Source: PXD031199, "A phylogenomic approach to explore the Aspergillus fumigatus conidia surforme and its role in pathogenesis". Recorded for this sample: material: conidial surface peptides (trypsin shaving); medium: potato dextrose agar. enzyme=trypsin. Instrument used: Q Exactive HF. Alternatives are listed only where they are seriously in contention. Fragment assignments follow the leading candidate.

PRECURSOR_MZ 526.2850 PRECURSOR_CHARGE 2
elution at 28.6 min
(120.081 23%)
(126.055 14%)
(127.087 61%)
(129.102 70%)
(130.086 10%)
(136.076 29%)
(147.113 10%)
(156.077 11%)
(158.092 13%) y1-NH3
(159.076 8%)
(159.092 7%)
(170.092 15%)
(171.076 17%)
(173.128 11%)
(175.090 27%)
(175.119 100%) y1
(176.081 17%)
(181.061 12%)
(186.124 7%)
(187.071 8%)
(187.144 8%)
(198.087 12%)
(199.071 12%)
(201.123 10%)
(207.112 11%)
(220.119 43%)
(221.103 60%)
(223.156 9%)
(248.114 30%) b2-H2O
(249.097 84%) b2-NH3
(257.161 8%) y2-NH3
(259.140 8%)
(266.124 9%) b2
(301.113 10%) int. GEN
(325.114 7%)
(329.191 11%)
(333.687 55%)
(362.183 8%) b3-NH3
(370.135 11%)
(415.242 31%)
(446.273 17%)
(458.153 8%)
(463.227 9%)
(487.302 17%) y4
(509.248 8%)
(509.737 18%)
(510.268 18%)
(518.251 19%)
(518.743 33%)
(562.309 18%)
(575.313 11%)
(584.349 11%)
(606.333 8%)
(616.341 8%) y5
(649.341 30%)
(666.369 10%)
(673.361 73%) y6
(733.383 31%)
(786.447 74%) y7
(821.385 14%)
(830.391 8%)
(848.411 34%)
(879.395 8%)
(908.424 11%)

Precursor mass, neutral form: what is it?
1050.555 Da; that is (m/z − 1.00728) times 2.

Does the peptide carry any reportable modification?
No.

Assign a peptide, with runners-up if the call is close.
QHLGENVVR 99%

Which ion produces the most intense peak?
Peak m/z 175.119 -> y1: the last residue (R), charge 1+.

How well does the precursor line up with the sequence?
theoretical_mz=526.2858; error=-1.5 ppm.